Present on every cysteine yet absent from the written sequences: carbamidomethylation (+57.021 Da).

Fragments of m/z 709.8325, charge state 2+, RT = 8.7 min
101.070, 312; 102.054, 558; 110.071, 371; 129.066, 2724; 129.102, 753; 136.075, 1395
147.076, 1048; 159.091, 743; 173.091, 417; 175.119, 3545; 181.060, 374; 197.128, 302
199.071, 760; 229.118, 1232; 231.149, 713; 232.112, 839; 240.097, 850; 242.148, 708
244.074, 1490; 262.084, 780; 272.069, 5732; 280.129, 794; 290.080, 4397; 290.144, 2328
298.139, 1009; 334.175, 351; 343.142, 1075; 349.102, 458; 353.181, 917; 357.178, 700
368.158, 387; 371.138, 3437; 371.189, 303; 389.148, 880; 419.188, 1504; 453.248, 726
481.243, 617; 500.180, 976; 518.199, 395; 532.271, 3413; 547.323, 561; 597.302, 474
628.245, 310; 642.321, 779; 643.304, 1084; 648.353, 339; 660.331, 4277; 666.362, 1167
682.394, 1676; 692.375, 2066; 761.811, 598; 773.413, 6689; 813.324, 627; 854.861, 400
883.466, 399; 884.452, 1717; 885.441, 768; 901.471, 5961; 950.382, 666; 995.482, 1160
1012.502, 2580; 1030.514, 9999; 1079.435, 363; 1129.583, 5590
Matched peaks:
* 175.119 = y1
* 290.144 = y2
* 419.188 = y3
* 532.271 = y4
* 660.331 = y5
* 773.413 = y6
* 901.471 = y7
* 1030.514 = y8
* 1129.583 = y9
* 290.080 = b2
* 389.148 = b3
* 642.321 = y5-H2O
* 643.304 = y5-NH3
* 883.466 = y7-H2O
* 884.452 = y7-NH3
* 1012.502 = y8-H2O
* 272.069 = b2-H2O
* 371.138 = b3-H2O
* 500.180 = b4-H2O
* 102.054 = a1
* 262.084 = a2
* 229.118 = int(VE)
* 242.148 = int(QL)
* 353.181 = int(EQL-H2O)
* 357.178 = int(VEQ)
* 371.189 = int(EQL)
* 101.070 = immonium Q
Sequences that fit:
#1 ECVEQLQLEDR (0.99)
Monoisotopic mass: 1417.6507 Da; Mass error: -0.2 ppm; Explained intensity: 70%

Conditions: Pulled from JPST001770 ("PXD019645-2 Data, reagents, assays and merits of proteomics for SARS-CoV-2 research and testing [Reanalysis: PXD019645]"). Proteins were subjected to digestion with trypsin. The measurements were made on Orbitrap Fusion Lumos.